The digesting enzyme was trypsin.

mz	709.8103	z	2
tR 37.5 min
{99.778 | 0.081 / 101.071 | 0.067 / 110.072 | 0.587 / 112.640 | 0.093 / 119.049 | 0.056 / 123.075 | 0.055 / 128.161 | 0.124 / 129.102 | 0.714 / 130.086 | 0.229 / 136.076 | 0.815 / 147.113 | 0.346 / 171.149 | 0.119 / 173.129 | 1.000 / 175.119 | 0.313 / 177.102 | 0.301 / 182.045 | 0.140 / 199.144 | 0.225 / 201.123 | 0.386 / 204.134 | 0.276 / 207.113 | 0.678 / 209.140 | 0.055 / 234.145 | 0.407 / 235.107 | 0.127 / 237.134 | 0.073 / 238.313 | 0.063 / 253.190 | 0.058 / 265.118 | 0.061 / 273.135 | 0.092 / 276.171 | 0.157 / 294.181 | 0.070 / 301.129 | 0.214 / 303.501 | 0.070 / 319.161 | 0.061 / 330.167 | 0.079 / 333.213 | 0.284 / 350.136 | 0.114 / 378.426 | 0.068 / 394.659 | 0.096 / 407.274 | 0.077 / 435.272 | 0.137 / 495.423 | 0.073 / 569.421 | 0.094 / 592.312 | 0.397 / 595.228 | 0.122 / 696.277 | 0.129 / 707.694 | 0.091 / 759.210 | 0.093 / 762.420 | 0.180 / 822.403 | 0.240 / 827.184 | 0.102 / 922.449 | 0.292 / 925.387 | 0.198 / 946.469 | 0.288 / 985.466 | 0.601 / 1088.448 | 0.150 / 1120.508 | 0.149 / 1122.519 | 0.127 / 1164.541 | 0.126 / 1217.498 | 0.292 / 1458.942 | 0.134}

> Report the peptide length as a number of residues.
It contains 12 residues.

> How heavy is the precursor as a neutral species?
1417.606 Da, calculated as (m/z − 1.00728) × 2.

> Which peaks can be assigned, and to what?
129.102 y1-H2O, 130.086 y1-NH3, 136.076 imm(Y), 147.113 y1, 207.113 a2, 234.145 y2, 235.107 b2, 333.213 y3, 350.136 b3, 592.312 y5, 762.420 y7, 922.449 y8, 1120.508 y10-CH4SO

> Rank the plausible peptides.
AYDM(+15.99)C(+57.02)GIC(+57.02)VVSK - 0.99
Likely interfering peptide: VVVHYTGTLMDGK/2 at m/z 710.37, with 199.144 b2, 204.134 y2, 319.161 y3, 435.272 b4, 822.403 y8, 985.466 y9, 1122.519 y10